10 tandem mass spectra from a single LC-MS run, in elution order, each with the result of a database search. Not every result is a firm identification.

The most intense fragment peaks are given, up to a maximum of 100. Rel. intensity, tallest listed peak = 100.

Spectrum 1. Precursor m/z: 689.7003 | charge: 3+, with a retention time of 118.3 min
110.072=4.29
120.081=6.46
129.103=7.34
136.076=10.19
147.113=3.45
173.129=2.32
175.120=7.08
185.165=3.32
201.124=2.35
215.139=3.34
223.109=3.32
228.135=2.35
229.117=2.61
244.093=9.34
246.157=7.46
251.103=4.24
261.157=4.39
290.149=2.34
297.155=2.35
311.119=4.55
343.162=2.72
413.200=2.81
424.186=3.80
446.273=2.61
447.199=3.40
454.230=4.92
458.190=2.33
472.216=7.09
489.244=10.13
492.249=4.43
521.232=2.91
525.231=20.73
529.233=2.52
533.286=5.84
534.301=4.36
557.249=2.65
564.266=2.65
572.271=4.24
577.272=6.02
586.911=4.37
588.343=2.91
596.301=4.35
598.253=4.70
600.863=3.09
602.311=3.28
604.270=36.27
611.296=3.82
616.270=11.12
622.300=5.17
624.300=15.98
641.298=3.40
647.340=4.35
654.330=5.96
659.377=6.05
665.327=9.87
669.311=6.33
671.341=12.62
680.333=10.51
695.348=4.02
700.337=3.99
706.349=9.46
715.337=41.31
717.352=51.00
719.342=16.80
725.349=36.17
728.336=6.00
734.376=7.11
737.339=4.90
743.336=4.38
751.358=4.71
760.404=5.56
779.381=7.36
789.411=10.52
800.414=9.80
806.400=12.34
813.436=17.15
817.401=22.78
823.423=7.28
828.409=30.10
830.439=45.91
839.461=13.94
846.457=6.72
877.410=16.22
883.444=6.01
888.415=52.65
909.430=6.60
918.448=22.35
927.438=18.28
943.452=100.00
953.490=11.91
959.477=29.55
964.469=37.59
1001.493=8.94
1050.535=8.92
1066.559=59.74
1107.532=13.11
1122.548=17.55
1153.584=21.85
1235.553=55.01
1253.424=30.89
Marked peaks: 129.103 is b2++ | 136.076 is immonium Y | 147.113 is y1 | 261.157 is y2 | 424.186 is y3 | 492.249 is y8-H2O++ | 525.231 is y4 | 624.300 is y5 | 725.349 is y6 | 800.414 is y13++ | 813.436 is b14-H2O++ | 839.461 is b7 | 888.415 is y7 | 1001.493 is y8
Likeliest peptide: KKPNLEELNIYTVTM[Dioxidation]NK
ID confidence: very likely, 90%
Explained intensity: 17%
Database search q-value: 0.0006

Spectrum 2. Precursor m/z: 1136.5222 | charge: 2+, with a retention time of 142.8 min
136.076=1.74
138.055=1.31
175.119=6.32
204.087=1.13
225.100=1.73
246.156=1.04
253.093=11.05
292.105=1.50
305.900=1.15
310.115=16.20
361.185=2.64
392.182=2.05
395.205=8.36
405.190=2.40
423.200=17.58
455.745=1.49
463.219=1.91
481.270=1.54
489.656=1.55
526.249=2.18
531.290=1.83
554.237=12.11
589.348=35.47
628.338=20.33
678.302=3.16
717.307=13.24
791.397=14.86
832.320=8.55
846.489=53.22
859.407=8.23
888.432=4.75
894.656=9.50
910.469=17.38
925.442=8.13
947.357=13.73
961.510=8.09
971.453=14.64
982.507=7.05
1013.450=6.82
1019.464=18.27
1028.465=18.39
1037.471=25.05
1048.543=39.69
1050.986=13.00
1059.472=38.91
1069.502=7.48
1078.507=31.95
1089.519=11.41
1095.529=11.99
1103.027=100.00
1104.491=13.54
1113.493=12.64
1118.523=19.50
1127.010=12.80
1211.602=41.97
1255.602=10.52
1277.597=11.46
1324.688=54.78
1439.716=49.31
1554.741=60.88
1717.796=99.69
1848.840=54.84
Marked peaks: 136.076 is immonium Y | 175.119 is y1 | 225.100 is a2 | 246.156 is y2 | 253.093 is b2 | 292.105 is b3-H2O | 310.115 is b3 | 392.182 is internal-DLY | 395.205 is a4 | 405.190 is b4-H2O | 423.200 is b4 | 554.237 is b5 | 589.348 is y5 | 717.307 is b6 | 832.320 is b7 | 846.489 is y7 | 859.407 is y14++ | 947.357 is b8 | 961.510 is y8 | 1013.450 is b17++ | 1048.543 is y9 | 1069.502 is y18-H2O++ | 1078.507 is y18++ | 1127.010 is precursor-H2O++ | 1211.602 is y10 | 1324.688 is y11 | 1439.716 is y12 | 1554.741 is y13 | 1717.796 is y14 | 1848.840 is y15
Likeliest peptide: DHGLMYDDLYSDKEPVFAR isolated at M+1
ID confidence: near certain, 99%
Explained intensity: 62%
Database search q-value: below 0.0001

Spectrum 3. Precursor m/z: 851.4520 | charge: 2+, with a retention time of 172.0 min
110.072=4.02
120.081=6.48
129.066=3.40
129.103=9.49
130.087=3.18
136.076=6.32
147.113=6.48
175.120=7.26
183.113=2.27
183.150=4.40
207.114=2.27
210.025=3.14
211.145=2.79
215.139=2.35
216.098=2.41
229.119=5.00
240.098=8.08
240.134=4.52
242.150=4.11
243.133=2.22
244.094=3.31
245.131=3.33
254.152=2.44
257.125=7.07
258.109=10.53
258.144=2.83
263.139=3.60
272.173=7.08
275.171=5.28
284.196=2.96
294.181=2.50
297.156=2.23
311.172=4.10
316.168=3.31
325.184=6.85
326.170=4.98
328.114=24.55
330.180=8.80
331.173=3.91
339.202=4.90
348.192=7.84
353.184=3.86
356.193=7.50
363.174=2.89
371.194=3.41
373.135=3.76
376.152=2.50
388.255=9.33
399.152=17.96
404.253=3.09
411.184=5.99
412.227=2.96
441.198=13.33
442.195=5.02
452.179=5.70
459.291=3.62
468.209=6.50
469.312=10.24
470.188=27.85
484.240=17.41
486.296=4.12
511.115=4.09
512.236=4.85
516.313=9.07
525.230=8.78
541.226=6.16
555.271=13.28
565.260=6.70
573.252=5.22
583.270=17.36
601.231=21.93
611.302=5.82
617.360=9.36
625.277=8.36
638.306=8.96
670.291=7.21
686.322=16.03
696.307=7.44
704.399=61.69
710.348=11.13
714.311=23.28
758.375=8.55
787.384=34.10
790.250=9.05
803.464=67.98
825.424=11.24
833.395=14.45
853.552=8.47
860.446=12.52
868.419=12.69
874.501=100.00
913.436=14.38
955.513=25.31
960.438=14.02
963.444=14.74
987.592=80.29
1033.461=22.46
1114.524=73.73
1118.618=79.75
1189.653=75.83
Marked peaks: 129.066 is internal-GA | 129.103 is y1-H2O | 130.087 is y1-NH3 | 147.113 is y1 | 183.150 is a2 | 211.145 is b2 | 242.150 is internal-GAL | 245.131 is internal-ML | 258.109 is internal-DAA | 258.144 is y3-NH3 | 275.171 is y3 | 284.196 is internal-LAV | 316.168 is internal-AML | 326.170 is b3 | 328.114 is internal-PDD | 373.135 is internal-DDAA | 388.255 is y4 | 399.152 is internal-PDDA | 441.198 is b4 | 459.291 is y5 | 470.188 is internal-PDDAA | 484.240 is a5 | 512.236 is b5 | 516.313 is y6 | 565.260 is b6-H2O | 583.270 is b6 | 601.231 is internal-PDDAAM | 617.360 is y7 | 686.322 is a7 | 696.307 is b7-H2O | 704.399 is y8 | 714.311 is b7 | 803.464 is y9 | 874.501 is y10 | 987.592 is y11 | 1118.618 is y12 | 1189.653 is y13
Likeliest peptide: LPDDAAMLAVSTGALGAK isolated at M+1
ID confidence: near certain, 99%
Explained intensity: 59%
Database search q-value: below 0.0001

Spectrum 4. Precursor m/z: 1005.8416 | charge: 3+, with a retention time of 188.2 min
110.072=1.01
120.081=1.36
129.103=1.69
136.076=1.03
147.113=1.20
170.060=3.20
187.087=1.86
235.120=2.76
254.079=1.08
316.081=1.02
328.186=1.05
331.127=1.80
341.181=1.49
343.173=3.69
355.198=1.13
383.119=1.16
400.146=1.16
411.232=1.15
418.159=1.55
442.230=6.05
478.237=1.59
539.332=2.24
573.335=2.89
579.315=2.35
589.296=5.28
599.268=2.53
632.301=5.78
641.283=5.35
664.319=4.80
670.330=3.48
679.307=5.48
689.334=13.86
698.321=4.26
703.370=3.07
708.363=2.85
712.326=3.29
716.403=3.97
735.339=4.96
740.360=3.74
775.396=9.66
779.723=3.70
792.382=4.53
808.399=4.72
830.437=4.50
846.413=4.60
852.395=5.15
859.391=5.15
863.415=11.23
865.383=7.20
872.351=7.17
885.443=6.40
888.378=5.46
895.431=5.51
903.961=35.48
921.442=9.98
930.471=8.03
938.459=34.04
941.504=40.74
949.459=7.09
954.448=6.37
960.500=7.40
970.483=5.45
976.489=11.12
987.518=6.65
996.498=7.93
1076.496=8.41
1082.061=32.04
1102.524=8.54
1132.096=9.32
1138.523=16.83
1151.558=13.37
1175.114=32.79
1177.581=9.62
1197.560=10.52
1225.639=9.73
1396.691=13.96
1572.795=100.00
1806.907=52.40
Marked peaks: 110.072 is immonium H | 235.120 is internal-PH | 331.127 is b4-H2O | 418.159 is b5-H2O | 664.319 is y5 | 735.339 is y6 | 863.415 is y7 | 895.431 is y16-NH3++ | 903.961 is y16++ | 960.500 is y17++ | 976.489 is y8 | 987.518 is y18-NH3++ | 1076.496 is b12-H2O | 1082.061 is y20++ | 1175.114 is y22++ | 1225.639 is y23++ | 1572.795 is y14 | 1806.907 is y16
Likeliest peptide: SSSSSQTSVTAALPHPAELSVLQATEVC[Carbamidomethyl]R isolated at M+2
ID confidence: very likely, 90%
Explained intensity: 47%
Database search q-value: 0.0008

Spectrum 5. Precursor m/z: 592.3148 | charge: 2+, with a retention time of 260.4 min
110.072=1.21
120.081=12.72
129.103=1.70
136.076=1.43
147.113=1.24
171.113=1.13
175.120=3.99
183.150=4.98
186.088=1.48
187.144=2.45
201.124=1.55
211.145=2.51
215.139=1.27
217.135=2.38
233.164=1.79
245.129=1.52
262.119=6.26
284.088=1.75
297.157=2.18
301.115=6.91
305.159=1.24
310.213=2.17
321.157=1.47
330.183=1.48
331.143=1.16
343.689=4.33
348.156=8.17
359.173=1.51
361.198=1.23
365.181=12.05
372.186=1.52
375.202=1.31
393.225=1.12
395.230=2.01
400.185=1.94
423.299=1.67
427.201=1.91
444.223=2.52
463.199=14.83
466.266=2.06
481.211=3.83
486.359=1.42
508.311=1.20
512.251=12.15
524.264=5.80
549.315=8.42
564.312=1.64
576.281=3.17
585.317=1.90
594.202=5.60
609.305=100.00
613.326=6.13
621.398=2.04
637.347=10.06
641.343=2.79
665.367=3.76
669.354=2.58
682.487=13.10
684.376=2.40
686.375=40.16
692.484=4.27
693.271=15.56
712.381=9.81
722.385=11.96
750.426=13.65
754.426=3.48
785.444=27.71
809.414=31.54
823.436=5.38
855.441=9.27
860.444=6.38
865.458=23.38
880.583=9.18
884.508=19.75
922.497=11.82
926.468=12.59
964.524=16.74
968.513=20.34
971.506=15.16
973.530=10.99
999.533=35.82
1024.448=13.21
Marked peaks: 120.081 is immonium F | 129.103 is y1-H2O | 147.113 is y1 | 262.119 is b3 | 348.156 is y2-NH3 | 365.181 is y2 | 375.202 is b4 | 444.223 is b5-H2O | 463.199 is internal-PFW[Dioxidation] | 512.251 is y3 | 576.281 is internal-LPFW[Dioxidation] | 609.305 is y4 | 722.385 is y5 | 809.414 is y6 | 922.497 is y7
Likeliest peptide: GGFLSLPFW[Dioxidation]K
ID confidence: very likely, 90%
Explained intensity: 34%
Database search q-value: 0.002

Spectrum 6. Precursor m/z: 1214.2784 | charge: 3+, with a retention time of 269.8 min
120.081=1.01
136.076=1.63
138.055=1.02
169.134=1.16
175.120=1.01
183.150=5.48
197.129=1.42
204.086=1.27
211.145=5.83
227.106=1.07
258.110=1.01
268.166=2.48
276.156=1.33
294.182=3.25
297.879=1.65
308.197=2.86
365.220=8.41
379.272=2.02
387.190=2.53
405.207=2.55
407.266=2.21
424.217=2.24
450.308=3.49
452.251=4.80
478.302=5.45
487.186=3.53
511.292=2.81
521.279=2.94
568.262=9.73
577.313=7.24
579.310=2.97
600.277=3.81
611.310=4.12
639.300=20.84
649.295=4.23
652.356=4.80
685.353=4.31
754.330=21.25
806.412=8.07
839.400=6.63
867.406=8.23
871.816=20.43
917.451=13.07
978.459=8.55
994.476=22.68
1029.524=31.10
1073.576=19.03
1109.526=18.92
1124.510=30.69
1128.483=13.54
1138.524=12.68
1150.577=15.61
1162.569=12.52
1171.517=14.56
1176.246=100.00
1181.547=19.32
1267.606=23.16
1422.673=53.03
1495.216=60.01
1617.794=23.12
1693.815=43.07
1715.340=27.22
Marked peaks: 136.076 is immonium Y | 183.150 is a2 | 211.145 is b2 | 268.166 is internal-PVA | 276.156 is y2 | 294.182 is internal-PPV | 308.197 is b3 | 365.220 is internal-PPVA | 379.272 is a4 | 387.190 is y3-H2O | 407.266 is b4 | 450.308 is a5 | 452.251 is internal-PPVAS | 478.302 is b5 | 568.262 is y4 | 639.300 is y5 | 652.356 is b7 | 754.330 is y6 | 867.406 is y7 | 1124.510 is y9 | 1422.673 is y12 | 1617.794 is b32++ | 1693.815 is y15
Likeliest peptide: LPPVASSPTVAAATTEVSHEATVNAIQELDAYEEK isolated at M+2
ID confidence: very likely, 90%
Explained intensity: 35%
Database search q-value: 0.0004

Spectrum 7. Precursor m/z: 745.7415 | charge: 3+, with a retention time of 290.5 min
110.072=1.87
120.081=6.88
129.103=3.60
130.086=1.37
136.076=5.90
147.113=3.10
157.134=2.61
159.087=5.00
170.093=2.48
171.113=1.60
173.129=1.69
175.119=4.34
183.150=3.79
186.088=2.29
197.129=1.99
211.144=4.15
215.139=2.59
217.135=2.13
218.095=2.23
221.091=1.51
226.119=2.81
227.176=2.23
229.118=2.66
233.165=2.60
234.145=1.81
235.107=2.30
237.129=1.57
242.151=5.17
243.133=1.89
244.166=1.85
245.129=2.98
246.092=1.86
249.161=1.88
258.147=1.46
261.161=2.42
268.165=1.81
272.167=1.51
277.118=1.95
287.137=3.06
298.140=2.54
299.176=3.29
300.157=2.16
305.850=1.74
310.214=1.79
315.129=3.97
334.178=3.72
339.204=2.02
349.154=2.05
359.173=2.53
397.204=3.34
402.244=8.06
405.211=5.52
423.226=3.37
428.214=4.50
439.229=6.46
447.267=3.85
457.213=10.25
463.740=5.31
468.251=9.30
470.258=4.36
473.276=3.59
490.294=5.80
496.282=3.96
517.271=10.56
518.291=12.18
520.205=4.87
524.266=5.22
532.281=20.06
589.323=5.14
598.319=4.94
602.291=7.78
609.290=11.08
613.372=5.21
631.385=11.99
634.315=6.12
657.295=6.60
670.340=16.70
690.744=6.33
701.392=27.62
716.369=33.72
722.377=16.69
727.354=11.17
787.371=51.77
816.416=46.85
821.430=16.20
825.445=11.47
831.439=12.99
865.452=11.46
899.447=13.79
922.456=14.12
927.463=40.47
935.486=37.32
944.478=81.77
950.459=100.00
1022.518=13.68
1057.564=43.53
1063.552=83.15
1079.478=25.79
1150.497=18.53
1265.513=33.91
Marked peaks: 110.072 is immonium H | 175.119 is y1 | 300.157 is internal-DAL | 315.129 is internal-QDA | 402.244 is y3 | 428.214 is internal-LQDA | 463.740 is y8-H2O++ | 468.251 is b8++ | 470.258 is internal-LLQD | 517.271 is y4 | 532.281 is b9++ | 701.392 is y6 | 816.416 is y7 | 927.463 is y8-NH3 | 935.486 is b8 | 944.478 is y8 | 1057.564 is y9 | 1063.552 is b9
Likeliest peptide: KLHDQELAQLLQDALDINR isolated at M+2
ID confidence: near certain, 99%
Explained intensity: 40%
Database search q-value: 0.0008

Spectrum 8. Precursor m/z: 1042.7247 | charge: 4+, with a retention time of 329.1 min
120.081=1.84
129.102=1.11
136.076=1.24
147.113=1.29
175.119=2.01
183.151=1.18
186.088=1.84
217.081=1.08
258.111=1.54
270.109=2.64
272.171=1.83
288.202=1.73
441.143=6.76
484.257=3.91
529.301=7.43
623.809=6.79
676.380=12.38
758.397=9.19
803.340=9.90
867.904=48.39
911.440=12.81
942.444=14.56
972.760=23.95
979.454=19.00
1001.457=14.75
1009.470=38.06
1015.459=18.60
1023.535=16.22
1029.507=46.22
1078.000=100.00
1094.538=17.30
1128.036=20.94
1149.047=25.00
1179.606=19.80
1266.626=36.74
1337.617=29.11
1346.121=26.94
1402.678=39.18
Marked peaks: 120.081 is immonium F | 136.076 is immonium Y | 175.119 is y1 | 186.088 is internal-GQ | 217.081 is internal-SE | 272.171 is y2 | 529.301 is y5 | 676.380 is y6 | 867.904 is y15++ | 1009.470 is y18++ | 1029.507 is y9 | 1078.000 is y19++ | 1402.678 is y12-H2O
Likeliest peptide: GDSETLGQESAASMLC[Carbamidomethyl]YIVHGPEPGC[Carbamidomethyl]MFLSEHFVSAPR isolated at M+1
ID confidence: toss-up, 55%
Alternatives: GDSETLGQ[Deamidated]ESAASMLC[Carbamidomethyl]YIVHGPEPGC[Carbamidomethyl]MFLSEHFVSAPR - long shot, 5%
Either deamidation, or the instrument picked a heavier isotope.

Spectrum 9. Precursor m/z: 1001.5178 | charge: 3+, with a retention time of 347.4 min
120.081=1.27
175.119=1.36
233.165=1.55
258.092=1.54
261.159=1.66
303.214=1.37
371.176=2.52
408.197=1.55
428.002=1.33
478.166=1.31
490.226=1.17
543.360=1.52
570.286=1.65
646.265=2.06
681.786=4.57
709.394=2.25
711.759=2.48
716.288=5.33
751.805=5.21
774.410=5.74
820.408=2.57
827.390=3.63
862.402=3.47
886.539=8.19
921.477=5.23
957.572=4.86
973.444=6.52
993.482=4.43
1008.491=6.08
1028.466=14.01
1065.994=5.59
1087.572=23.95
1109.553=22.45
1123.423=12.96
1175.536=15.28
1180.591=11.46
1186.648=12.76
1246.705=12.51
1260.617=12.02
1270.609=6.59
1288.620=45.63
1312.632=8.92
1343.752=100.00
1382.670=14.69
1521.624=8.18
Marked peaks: 120.081 is immonium F | 175.119 is y1 | 233.165 is internal-FL-CO | 258.092 is internal-PC[Carbamidomethyl] | 261.159 is internal-FL | 371.176 is internal-LPC[Carbamidomethyl] | 543.360 is y5 | 886.539 is y8 | 957.572 is y9 | 1028.466 is b10 | 1175.536 is b11 | 1246.705 is y12 | 1260.617 is a12 | 1270.609 is b12-H2O | 1288.620 is b12 | 1343.752 is y13
Likeliest peptide: ELAAGEDRADFLPC[Carbamidomethyl]LPSTTATELLAALR isolated at M+1
ID confidence: very likely, 90%
Explained intensity: 55%
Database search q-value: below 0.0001

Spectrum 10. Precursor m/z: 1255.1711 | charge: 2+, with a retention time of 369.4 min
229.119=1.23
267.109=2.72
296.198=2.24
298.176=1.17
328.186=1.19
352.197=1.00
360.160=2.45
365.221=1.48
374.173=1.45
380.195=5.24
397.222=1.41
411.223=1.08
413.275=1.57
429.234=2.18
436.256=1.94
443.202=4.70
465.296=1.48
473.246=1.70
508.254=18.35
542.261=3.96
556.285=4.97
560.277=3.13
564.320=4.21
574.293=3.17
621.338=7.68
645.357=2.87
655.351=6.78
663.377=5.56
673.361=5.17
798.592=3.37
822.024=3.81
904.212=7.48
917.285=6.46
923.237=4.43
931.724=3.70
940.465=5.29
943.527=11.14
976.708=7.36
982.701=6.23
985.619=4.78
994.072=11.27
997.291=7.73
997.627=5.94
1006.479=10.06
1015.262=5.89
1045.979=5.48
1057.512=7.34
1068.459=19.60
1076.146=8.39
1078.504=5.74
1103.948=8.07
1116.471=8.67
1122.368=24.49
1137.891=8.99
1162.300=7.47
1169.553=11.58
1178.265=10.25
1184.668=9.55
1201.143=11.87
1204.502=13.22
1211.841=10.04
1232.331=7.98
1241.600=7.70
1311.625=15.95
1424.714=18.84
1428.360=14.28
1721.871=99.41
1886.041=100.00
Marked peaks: 296.198 is b3-H2O | 298.176 is internal-PTV | 328.186 is internal-VVE | 360.160 is internal-VEM | 365.221 is y3 | 374.173 is internal-EML | 413.275 is b4 | 429.234 is internal-TVVE | 436.256 is y4 | 564.320 is y5 | 655.351 is b6-H2O | 663.377 is y6 | 673.361 is b6 | 1006.479 is y9 | 1169.553 is y10 | 1311.625 is y12 | 1424.714 is y13 | 1721.871 is y16
Likeliest peptide: ITVVEMLPTVLAAYNNDVQAFAK isolated at M+2
ID confidence: near certain, 99%
Explained intensity: 30%
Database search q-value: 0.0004

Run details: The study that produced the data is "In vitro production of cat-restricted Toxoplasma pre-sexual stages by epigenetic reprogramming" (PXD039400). The study's record names Homo sapiens and Toxoplasma gondii RH. The sample: strain: RH AP2XII-1 mAID / AP2XI-2 mAID; material: infected human foreskin fibroblast cells; genotype: AP2XII-1 and AP2XI-2 conditional double knockdown (auxin-inducible degron); treatment: indole-3-acetic acid (AP2 depletion); time: 48 h; medium: DMEM with 10% fetal bovine serum. Proteins were digested with trypsin. MS/MS acquired on Q Exactive HF.